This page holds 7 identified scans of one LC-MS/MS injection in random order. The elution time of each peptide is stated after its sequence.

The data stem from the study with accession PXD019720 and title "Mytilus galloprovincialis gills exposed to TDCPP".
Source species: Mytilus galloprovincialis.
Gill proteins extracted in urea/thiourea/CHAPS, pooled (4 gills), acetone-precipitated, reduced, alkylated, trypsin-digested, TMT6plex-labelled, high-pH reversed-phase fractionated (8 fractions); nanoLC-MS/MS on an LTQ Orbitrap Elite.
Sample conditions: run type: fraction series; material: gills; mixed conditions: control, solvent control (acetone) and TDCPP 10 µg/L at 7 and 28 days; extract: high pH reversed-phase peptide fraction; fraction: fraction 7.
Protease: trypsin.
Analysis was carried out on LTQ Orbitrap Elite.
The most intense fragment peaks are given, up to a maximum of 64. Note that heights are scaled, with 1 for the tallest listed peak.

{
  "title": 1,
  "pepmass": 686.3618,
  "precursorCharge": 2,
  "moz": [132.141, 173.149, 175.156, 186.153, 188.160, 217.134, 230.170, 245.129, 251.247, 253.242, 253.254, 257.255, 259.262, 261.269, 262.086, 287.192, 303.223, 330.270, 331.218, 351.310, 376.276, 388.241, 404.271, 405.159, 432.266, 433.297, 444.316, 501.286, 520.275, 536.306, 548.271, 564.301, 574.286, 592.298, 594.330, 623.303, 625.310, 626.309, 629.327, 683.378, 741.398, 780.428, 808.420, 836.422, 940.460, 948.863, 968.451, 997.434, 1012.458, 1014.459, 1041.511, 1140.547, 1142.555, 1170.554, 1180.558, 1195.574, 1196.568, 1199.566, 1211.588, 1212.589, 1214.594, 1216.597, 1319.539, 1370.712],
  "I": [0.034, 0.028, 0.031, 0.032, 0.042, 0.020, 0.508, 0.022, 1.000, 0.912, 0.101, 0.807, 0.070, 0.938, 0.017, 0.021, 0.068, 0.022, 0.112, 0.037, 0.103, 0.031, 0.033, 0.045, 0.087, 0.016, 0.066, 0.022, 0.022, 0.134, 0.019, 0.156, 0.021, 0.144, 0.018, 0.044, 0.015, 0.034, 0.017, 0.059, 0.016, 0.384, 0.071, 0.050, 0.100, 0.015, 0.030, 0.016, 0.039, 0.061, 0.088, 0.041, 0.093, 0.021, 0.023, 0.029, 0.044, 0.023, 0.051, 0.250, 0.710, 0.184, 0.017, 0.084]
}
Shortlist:
- [+229.1629]-TTC[+57.0215]PFC[+57.0215]K[+229.1629] (0.99)
Peaks accounted for: whole tag = 230.170; a1 = 303.223; b1 = 331.218; y1 = 376.276; a2 = 404.271; b2 = 432.266; y2 = 536.306; a3 = 564.301; b3-18 = 574.286; b3 = 592.298; y3 = 683.378; y4 = 780.428; a5 = 808.420; b5 = 836.422; y5 = 940.460; y6 = 1041.511
Eluted at 84.9 min

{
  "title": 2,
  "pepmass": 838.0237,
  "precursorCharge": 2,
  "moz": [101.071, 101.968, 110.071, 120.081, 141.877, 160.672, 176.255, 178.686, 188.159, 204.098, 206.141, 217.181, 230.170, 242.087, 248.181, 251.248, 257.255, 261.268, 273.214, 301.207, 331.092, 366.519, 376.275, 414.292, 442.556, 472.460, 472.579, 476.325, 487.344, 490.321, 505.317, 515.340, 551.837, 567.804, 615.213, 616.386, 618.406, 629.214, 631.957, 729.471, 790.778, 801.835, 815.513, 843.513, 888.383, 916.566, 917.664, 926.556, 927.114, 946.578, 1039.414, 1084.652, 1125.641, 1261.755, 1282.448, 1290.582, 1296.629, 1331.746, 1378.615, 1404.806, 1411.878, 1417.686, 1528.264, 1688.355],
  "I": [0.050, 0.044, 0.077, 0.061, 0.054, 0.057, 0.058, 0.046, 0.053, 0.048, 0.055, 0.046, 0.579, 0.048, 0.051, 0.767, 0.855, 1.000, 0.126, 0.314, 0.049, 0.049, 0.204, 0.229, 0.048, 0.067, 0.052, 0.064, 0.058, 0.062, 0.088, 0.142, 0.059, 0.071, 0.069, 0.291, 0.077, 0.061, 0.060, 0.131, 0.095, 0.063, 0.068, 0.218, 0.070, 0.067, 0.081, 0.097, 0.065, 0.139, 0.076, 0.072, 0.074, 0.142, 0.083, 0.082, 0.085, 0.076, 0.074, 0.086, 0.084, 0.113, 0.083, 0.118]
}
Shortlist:
- [+229.1629]-AITTINTLLEK[+229.1629] (0.99)
Peaks accounted for: whole tag = 230.170; a1 = 273.214; b1 = 301.207; y1 = 376.275; b2 = 414.292; a3 = 487.344; y2 = 505.317; b3 = 515.340; b4 = 616.386; y3 = 618.406; b5 = 729.471; y5-17 = 815.513; b6 = 843.513; b7-18 = 926.556; y6 = 946.578; y9 = 1261.755
Eluted at 163.7 min

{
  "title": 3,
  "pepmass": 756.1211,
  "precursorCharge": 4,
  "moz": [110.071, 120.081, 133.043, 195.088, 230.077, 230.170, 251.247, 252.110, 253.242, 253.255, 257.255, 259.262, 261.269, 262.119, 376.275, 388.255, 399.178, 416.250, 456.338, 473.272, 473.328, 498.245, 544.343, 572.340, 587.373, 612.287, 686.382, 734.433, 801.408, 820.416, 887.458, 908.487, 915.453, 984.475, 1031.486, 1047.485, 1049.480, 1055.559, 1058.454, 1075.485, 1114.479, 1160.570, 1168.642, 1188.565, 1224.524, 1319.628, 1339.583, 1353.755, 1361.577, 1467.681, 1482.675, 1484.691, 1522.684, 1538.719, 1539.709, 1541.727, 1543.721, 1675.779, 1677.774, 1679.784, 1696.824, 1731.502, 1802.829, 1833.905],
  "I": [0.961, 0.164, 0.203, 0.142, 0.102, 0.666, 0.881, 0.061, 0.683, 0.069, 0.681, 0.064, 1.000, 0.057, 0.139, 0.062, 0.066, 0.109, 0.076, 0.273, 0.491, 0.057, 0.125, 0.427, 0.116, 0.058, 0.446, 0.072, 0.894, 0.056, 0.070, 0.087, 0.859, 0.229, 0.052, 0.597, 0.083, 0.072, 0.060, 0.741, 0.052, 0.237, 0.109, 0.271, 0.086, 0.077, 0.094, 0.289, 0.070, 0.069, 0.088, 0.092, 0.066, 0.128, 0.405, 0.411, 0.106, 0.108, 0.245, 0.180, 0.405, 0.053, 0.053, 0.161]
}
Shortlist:
- [+229.1629]-WGVNDNC[+57.0215]IHGGFVNC[+57.0215]GDRFNPK[+229.1629] (0.99)
Peaks accounted for: immonium H = 110.071; immonium F = 120.081; immonium C(cam) = 133.043; internal HG = 195.088; internal ND = 230.077; whole tag = 230.170; internal HGG = 252.110; internal FN = 262.119; y1 = 376.275; a1 = 388.255; internal HGGF = 399.178; b1 = 416.250; b2 = 473.272; y2 = 473.328; a3 = 544.343; b3 = 572.340; y3 = 587.373; b4 = 686.382; y4 = 734.433; b5 = 801.408; y12^2 = 820.416; a6 = 887.458; b6 = 915.453; a7 = 1047.485; b7-17 = 1058.454; b7 = 1075.485; a8 = 1160.570; b8 = 1188.565; y9-17 = 1319.628; y14 = 1833.905
Eluted at 120.6 min

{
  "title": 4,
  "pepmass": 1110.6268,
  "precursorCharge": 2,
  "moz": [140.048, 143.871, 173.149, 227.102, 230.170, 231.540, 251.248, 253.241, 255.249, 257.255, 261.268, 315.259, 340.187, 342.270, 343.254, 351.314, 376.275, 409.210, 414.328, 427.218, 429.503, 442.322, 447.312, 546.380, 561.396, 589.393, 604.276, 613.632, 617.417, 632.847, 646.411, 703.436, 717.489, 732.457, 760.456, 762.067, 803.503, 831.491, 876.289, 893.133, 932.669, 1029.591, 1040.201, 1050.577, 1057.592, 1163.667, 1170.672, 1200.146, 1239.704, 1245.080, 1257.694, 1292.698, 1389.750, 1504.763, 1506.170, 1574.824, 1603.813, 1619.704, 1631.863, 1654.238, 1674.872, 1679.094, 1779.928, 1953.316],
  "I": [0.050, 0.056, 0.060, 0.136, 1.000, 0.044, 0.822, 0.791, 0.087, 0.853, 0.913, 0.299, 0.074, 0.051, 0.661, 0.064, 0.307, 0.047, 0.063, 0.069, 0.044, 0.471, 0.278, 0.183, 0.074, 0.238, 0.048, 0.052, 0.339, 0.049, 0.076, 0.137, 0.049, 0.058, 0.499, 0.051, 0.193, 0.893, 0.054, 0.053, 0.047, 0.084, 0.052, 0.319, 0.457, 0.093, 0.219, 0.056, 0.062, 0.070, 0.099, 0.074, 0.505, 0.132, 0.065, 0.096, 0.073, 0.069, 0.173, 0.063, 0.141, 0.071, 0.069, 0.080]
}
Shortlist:
- [+229.1629]-IVFGGGAPEISC[+57.0215]SVAVAK[+229.1629] (0.99)
Peaks accounted for: internal PE = 227.102; whole tag = 230.170; a1 = 315.259; internal PEI = 340.187; b1 = 343.254; y1 = 376.275; a2 = 414.328; internal PEIS = 427.218; b2 = 442.322; y2 = 447.312; y3 = 546.380; a3 = 561.396; b3 = 589.393; y4 = 617.417; b4 = 646.411; b5 = 703.436; a6 = 732.457; b6 = 760.456; b7 = 831.491; a9 = 1029.591; y8 = 1050.577; b9 = 1057.592; y9 = 1163.667; b10 = 1170.672; b11-18 = 1239.704; b11 = 1257.694; y10 = 1292.698; y11 = 1389.750; b13 = 1504.763; y14 = 1574.824; b14 = 1603.813; y15 = 1631.863; b15 = 1674.872
Eluted at 161.0 min

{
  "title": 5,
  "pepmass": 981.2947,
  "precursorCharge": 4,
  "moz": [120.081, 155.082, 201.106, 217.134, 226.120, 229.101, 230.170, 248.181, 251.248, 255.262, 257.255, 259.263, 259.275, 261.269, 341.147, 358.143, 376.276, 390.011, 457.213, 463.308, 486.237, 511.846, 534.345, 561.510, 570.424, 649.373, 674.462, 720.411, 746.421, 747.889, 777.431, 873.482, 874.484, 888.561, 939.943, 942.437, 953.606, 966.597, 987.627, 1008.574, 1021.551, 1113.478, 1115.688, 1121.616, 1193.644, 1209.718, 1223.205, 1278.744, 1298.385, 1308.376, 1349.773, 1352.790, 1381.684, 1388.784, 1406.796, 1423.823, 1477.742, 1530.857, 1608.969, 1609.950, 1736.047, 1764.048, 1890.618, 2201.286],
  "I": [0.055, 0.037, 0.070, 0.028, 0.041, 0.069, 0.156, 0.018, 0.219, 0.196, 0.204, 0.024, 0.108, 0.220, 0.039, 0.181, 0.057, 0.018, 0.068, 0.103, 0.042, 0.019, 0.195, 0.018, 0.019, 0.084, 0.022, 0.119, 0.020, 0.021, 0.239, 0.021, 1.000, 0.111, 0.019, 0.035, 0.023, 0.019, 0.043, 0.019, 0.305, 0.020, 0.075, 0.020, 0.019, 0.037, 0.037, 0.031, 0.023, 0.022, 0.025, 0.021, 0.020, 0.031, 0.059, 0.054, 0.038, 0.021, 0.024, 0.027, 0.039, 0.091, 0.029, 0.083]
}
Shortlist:
- [+229.1629]-SK[+229.1629]VDVQYAGK[+229.1629]PVPGSPFPMEVFPGADASK[+229.1629] (0.99)
Peaks accounted for: immonium F = 120.081; internal PG = 155.082; internal PM-28 = 201.106; internal PGA = 226.120; internal PM = 229.101; whole tag = 230.170; internal PGAD = 341.147; internal PME = 358.143; y1 = 376.276; internal PMEV = 457.213; y2 = 463.308; internal PGSPF = 486.237; y3 = 534.345; y4 = 649.373; b2 = 674.462; y5 = 720.411; y6 = 777.431; y7 = 874.484; b4 = 888.561; b5 = 987.627; y8 = 1021.551; b6 = 1115.688; b17^2 = 1223.205; b7 = 1278.744; b8 = 1349.773; b9-18 = 1388.784; b9 = 1406.796; y12 = 1477.742; b10 = 1764.048; b15 = 2201.286
Eluted at 157.8 min

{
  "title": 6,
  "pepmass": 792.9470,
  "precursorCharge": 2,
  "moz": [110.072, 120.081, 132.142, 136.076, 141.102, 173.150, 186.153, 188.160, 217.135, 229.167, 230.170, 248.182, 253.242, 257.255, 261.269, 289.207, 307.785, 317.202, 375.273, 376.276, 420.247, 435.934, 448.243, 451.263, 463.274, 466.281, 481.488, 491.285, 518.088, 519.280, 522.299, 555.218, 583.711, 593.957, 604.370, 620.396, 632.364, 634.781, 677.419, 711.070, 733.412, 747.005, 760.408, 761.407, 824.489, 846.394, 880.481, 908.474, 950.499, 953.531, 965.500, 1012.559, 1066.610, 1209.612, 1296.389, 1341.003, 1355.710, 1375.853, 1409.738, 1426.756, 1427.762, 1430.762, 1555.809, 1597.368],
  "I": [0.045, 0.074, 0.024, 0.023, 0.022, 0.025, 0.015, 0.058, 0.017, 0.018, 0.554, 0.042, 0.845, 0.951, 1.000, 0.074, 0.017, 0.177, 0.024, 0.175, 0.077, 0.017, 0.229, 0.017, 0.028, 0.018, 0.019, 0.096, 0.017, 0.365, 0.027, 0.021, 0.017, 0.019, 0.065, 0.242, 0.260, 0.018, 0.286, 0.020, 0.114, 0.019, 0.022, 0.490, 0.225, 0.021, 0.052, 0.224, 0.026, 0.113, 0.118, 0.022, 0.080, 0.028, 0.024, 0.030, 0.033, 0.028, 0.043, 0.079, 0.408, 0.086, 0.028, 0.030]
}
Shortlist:
- [+229.1629]-SMALEFGPFK[+229.1629] (0.99)
Peaks accounted for: immonium F = 120.081; whole tag = 230.170; a1 = 289.207; b1 = 317.202; y1 = 376.276; a2 = 420.247; b2 = 448.243; a3 = 491.285; b3 = 519.280; a4 = 604.370; y3 = 620.396; b4 = 632.364; y4 = 677.419; a5 = 733.412; b5 = 761.407; y5 = 824.489; a6 = 880.481; b6 = 908.474; y6 = 953.531; b7 = 965.500; y7 = 1066.610; b9 = 1209.612
Eluted at 166.7 min

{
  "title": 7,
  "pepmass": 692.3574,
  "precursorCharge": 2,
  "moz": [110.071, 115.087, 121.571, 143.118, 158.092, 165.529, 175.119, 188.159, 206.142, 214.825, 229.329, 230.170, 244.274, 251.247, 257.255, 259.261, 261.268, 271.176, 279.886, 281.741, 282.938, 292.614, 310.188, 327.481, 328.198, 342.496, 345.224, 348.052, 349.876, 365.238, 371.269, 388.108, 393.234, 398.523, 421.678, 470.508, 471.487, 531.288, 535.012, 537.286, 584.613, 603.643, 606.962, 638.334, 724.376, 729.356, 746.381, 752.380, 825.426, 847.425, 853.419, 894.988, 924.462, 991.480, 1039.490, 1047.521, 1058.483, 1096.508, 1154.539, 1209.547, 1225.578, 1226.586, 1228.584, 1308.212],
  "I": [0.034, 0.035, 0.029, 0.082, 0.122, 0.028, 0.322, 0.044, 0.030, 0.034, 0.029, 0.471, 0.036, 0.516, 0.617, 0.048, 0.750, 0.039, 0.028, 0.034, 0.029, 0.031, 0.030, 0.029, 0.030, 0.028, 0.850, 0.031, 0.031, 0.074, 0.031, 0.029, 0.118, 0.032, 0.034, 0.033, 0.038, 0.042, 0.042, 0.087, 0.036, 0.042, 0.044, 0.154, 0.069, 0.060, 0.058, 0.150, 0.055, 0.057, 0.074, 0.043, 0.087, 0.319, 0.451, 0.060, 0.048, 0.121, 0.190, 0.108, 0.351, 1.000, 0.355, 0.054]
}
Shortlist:
- [+229.1629]-YGSTNTADGLR (0.99)
Peaks accounted for: y1-17 = 158.092; y1 = 175.119; whole tag = 230.170; y2-17 = 271.176; y3-17 = 328.198; y3 = 345.224; a1 = 365.238; b1 = 393.234; y5 = 531.288; b3 = 537.286; b4 = 638.334; y7-17 = 729.356; y7 = 746.381; b5 = 752.380; a6 = 825.426; y8 = 847.425; b6 = 853.419; b7 = 924.462; y10 = 991.480; b8 = 1039.490; b9 = 1096.508
Eluted at 62.6 min